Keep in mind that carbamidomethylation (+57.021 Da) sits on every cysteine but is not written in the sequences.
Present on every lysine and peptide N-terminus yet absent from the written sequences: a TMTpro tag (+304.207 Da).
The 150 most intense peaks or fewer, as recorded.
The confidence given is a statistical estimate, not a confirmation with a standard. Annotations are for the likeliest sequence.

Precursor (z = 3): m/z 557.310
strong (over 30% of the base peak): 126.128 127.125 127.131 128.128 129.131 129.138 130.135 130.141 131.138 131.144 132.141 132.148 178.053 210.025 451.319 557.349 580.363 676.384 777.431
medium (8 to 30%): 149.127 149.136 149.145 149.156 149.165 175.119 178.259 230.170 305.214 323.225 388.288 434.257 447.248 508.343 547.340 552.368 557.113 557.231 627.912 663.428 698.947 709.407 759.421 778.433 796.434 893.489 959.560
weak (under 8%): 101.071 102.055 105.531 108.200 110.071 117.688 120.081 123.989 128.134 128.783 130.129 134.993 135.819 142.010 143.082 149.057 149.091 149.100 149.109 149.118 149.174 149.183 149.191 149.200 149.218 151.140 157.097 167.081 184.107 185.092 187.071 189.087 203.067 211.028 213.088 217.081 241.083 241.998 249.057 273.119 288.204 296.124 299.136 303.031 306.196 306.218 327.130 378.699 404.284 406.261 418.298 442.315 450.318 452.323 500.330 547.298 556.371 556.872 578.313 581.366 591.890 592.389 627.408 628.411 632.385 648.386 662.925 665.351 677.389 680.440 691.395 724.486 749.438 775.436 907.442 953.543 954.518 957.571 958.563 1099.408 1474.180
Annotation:
451.319,y1
580.363,y2
709.407,y3
796.434,y4
893.489,y5
447.248,y5²⁺
434.257,b1
547.340,b2
676.384,b3
777.431,b4
691.395,y3-H2O
759.421,b4-H2O
406.261,a1
648.386,a3
749.438,a4
102.055,imm E
305.214,tag ion
126.128,reporter
127.125,reporter
127.131,reporter
128.128,reporter
128.134,reporter
129.131,reporter
129.138,reporter
130.129,reporter
130.135,reporter
130.141,reporter
131.138,reporter
131.144,reporter
132.141,reporter
132.148,reporter
306.218,tag ion M+1
452.323,y1 M+1
581.366,y2 M+1
677.389,b3 M+1
778.433,b4 M+1
First choice: ELETPSEEK - almost certain
Calculated monoisotopic mass: 1668.9067 Da | Intensity explained: 52% | Bond coverage: 8 of 8 | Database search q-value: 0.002 | Protein's organism: Mus musculus | Observed mass: 1668.908 Da | Order taken from the database: none

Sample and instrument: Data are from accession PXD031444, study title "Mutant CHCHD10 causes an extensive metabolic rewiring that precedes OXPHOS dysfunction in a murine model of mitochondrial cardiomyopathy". The origin of the sample is Mus musculus. Sample conditions: material: heart. Enzyme used for proteolysis: trypsin. Mass spectrometer Orbitrap Fusion Lumos, fragmentation HCD.